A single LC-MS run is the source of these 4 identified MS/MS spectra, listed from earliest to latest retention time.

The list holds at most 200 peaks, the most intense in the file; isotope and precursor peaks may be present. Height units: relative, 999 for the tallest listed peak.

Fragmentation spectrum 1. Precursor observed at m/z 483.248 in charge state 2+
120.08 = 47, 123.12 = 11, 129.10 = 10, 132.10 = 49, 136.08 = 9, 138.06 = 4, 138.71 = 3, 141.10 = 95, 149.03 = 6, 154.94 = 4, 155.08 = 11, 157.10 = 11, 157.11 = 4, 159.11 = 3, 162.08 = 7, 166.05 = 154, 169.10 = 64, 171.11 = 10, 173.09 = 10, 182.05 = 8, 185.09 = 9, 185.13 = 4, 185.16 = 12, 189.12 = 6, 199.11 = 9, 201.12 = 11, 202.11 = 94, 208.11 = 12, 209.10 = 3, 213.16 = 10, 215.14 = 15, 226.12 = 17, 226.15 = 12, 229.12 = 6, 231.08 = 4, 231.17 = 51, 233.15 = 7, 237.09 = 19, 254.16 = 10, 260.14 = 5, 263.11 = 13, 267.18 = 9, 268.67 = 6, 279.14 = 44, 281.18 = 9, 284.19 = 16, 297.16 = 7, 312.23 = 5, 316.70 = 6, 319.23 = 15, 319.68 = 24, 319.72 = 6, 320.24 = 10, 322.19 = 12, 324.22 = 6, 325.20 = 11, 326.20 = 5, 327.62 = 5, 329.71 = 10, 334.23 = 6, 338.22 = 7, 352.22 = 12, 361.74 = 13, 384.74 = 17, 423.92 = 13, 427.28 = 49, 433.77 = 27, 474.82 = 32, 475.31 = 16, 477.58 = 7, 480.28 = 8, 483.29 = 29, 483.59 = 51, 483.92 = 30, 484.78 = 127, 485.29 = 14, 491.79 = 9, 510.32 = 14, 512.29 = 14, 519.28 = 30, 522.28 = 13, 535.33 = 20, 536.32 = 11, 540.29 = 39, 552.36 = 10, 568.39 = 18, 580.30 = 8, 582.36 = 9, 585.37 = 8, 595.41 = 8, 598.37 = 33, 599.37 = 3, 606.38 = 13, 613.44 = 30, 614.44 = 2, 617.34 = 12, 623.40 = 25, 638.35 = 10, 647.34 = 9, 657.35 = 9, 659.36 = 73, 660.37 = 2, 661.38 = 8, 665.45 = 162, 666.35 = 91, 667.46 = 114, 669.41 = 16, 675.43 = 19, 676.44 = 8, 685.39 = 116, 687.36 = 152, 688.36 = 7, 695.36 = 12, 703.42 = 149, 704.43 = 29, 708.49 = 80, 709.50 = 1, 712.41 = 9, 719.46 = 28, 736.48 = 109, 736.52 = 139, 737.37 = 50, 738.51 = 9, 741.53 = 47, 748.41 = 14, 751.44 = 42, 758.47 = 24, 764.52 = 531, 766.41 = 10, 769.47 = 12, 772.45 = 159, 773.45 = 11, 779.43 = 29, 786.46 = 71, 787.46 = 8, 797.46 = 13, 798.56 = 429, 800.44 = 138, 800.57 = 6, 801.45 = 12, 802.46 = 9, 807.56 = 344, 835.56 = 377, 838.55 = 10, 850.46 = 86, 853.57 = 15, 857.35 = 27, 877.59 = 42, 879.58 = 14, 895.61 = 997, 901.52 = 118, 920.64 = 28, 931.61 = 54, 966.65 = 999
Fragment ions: y1 +M[Oxidation] at 166.05, y2 +L at 279.14, b2 +RP at 254.16, b3 +A at 325.20, b5 +QS at 540.29, b6 +F at 687.36, b7 +L at 800.44, y2-CH4SO at 215.14, b5-H2O at 522.28, a5 at 512.29, a6 at 659.36, a7 at 772.45, immonium F at 120.08, a6+i at 660.37, b6+i at 688.36, a7+i at 773.45
Leading candidate: RPAQSFLM[Oxidation]
Certainty: fairly confident
Next best: none close
Mods: oxidation on M8 | Residues the ladder does not order: R1-P2, Q4-S5

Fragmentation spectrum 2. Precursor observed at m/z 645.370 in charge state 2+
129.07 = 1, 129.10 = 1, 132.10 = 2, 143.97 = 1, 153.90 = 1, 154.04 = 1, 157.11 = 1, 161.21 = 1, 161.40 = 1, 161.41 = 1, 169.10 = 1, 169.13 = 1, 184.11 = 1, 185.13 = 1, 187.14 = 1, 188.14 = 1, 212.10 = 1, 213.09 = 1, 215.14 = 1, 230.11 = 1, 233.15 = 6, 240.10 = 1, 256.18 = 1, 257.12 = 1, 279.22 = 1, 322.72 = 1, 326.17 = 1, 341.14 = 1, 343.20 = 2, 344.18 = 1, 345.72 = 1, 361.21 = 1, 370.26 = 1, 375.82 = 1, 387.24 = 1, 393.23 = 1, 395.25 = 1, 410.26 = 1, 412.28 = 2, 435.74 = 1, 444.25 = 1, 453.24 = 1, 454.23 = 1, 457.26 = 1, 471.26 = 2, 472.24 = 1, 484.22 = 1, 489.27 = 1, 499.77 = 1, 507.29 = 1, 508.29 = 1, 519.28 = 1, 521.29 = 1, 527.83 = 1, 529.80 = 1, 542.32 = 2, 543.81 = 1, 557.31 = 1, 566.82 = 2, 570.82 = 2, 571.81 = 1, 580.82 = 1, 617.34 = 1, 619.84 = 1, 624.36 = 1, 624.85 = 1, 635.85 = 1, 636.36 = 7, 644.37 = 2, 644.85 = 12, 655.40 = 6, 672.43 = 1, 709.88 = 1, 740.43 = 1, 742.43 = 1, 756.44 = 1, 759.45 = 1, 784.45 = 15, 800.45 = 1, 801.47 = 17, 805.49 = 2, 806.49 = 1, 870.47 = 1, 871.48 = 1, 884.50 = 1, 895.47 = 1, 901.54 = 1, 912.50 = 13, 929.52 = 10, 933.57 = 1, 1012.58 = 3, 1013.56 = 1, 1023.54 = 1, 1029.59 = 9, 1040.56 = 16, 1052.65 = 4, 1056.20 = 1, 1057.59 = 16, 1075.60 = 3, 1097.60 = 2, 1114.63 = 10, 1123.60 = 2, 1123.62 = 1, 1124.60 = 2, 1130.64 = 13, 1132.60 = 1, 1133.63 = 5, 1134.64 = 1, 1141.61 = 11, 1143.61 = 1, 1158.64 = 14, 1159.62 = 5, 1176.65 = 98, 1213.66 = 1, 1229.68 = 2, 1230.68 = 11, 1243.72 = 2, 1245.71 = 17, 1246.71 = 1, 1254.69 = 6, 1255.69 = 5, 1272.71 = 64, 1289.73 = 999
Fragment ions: y1 +L at 132.10, y2 +T at 233.15, y3 +Q at 361.21, y4 +Q at 489.27, y9 at 1133.63, b2 +RV at 256.18, b3 +R at 412.28, b5 +FL at 672.43, b6 +E at 801.47, b7 +Q at 929.52, b8 +Q at 1057.59, b9 +T at 1158.64, y2-H2O at 215.14, y3-H2O at 343.20, y3-NH3 at 344.18, y4-H2O at 471.26, y4-NH3 at 472.24, b3-NH3 at 395.25, b4-NH3 at 542.32, b5-NH3 at 655.40, b6-NH3 at 784.45, b7-NH3 at 912.50, b8-NH3 at 1040.56, b9-NH3 at 1141.61, b9-H2O^2 at 570.82, a7 at 901.54, a8 at 1029.59, a9 at 1130.64, precursor-H2O^2 at 636.36, precursor at 1289.73, y9+i at 1134.64
Leading candidate: RVRFLEQQTL
Certainty: fairly confident
Next best: none close
Mods: none | Residues the ladder does not order: F4-L5

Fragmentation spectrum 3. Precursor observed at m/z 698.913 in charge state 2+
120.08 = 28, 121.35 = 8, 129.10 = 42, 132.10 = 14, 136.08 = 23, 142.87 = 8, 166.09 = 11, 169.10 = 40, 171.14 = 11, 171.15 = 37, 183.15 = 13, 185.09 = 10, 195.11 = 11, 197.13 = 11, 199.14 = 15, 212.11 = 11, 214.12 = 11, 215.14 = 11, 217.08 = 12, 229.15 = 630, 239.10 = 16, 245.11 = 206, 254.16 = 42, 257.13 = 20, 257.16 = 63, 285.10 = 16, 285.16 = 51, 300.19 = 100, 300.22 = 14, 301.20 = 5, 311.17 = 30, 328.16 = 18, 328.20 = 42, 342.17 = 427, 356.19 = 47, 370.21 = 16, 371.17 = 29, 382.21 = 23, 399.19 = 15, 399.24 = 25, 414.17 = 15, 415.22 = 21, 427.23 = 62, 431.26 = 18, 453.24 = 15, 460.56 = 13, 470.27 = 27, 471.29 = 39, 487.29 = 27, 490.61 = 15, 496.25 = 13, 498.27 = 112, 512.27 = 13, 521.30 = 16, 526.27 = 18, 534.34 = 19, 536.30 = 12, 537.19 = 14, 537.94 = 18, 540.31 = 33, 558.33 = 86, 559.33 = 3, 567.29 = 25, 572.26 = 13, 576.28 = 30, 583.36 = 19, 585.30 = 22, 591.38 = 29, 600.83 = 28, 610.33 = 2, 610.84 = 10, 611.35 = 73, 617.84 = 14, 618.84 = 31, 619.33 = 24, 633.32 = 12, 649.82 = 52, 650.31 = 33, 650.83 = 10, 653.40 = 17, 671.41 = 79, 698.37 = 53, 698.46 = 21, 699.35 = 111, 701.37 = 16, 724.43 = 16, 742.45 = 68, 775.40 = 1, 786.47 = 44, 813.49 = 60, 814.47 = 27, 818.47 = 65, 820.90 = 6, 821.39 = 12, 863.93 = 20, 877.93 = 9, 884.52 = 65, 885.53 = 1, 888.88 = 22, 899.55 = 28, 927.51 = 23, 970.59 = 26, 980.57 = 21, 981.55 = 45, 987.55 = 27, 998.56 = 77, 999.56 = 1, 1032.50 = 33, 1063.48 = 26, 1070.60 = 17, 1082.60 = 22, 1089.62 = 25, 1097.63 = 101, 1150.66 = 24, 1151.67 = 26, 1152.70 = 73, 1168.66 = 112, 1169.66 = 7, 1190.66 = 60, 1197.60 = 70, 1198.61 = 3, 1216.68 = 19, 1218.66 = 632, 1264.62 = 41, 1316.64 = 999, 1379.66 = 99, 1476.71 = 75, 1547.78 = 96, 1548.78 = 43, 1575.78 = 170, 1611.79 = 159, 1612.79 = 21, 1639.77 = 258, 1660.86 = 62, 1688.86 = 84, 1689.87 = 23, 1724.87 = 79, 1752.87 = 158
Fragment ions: y1 +I at 132.10, y2 +P at 229.15, y3 +A at 300.19, y8 at 786.47, y9 +I at 899.55, y10 +A at 970.59, b4 at 285.16, b5 +A at 356.19, b6 +A at 427.23, b7 +A at 498.27, b8 +I at 611.35, b11 +SKT at 927.51, b12 +A at 998.56, b13 +V at 1097.63, b14 +A at 1168.66, b12-H2O at 980.57, b12-NH3 at 981.55, b13-H2O^2 at 540.31, b14-H2O at 1150.66, a4 at 257.16, a5 at 328.20, a7 at 470.27, int(GGV) at 214.12, y3+i at 301.20, b12+i at 999.56, b14+i at 1169.66
Leading candidate: AGGVAAAISKTAVAPI
Certainty: confident
Next best: none close
Mods: none | Residues the ladder does not order: A1-V4, S9-T11

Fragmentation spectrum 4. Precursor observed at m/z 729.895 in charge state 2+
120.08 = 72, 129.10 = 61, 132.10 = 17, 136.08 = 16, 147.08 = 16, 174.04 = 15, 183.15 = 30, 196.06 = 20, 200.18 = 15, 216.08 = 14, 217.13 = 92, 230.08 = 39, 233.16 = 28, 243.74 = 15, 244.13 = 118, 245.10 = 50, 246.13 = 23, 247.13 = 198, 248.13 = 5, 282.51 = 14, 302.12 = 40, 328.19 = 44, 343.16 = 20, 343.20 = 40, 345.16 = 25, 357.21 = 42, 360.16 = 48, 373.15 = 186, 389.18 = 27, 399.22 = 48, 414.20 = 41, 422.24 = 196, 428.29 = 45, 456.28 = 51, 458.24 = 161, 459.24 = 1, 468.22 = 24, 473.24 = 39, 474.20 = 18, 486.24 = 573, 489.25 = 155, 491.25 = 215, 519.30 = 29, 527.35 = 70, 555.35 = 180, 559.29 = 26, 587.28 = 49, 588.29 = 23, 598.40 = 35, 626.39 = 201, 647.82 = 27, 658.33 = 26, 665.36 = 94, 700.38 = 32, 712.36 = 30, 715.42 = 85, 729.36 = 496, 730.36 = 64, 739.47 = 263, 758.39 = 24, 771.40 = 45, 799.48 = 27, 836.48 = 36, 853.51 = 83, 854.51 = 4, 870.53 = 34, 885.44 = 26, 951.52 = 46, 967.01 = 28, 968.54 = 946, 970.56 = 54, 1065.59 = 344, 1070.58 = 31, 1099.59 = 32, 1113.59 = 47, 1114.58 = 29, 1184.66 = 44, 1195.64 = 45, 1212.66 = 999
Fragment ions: y2 +ID at 247.13, y4 +PF at 491.25, b3 +KVD at 343.20, b4 +I at 456.28, b5 +V at 555.35, b6 +A at 626.39, b7 +I at 739.47, b8 +N at 853.51, b9 +D at 968.54, b10 +P at 1065.59, b11 +F at 1212.66, y4-H2O at 473.24, b8-NH3 at 836.48, b9-NH3 at 951.52, b11-NH3 at 1195.64, a2 at 200.18, a4 at 428.29, a5 at 527.35, a6 at 598.40, a11 at 1184.66, int(ND) at 230.08, int(VDI) at 328.19, int(IND) at 343.16, int(DPF) at 360.16, int(DIVA) at 399.22, int(AIND) at 414.20, int(NDPF) at 474.20, immonium F at 120.08, y2+i at 248.13, b8+i at 854.51
Leading candidate: KVDIVAINDPFID
Certainty: confident
Next best: none close
Mods: none | Residues the ladder does not order: K1-D3, I12-D13

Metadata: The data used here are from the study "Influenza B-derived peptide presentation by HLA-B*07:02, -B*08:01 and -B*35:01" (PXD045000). Sampled organism(s): Homo sapiens. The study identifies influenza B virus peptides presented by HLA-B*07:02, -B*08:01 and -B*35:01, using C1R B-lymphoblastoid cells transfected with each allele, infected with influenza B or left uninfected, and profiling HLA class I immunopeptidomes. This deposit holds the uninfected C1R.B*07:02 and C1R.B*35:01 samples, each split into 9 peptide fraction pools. The sample: strain: C1R.B*07:02; material: B-lymphoblastoid cells; genotype: transfected with HLA-B*07:02; treatment: uninfected; extract: HLA class I peptides immunopurified with W6/32 antibody; fraction: pool 9. No digest: the peptides were measured without adding a protease. Instrument | Q Exactive.